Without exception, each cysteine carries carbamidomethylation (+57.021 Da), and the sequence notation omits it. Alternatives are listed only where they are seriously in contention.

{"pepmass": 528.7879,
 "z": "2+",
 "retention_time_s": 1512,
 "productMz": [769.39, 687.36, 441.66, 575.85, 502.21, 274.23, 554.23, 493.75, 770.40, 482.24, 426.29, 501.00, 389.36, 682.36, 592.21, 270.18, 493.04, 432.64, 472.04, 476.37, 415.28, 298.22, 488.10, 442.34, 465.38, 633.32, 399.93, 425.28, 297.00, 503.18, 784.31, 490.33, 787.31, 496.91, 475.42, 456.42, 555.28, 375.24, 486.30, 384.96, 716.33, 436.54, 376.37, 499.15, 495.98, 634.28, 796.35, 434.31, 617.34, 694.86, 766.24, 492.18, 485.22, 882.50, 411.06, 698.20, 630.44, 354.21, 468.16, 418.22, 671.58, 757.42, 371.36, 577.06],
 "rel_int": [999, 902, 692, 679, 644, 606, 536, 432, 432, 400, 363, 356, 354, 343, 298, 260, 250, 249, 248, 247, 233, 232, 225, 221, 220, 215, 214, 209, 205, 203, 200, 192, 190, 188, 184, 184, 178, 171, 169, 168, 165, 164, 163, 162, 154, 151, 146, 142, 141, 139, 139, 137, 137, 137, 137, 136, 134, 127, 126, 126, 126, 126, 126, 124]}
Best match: SSLSQQQLR[+10.0083] (high)
Chemical formula: C36[13C]6H75N11[15N]4O16; Mass error: +1.3 ppm; Intensity explained: 27%; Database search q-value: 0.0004; Protein match: Chondroitin sulfate proteoglycan 4 (CSPG4, Q6UVK1); Organism: Homo sapiens; Measured neutral mass: 1055.561 Da; Residues whose order the peaks leave open: L8-R9
Identified fragments: 298.22: y2; 426.29: y3; 554.23: y4; 682.36: y5; 769.39: y6; 882.50: y7; 441.66: y7^2; 375.24: b4; 270.18: b3-H2O; 485.22: b5-H2O or y8^2; 555.28: y4 M+1; 770.40: y6 M+1

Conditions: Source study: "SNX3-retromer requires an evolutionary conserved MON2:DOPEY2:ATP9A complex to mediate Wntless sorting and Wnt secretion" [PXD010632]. The sample is from Homo sapiens. Sample details: strain: RPE-1; material: cell lysate; extract: GFP nanotrap immunoprecipitation; silac channels: GFP (light), GFP-SNX3 (medium), GFP-SNX12 (heavy). Proteolysis: trypsin. Instrument used: LTQ Orbitrap Velos. Fragmentation used: CID. Low-resolution MS/MS; allow 0.5 m/z on fragment masses.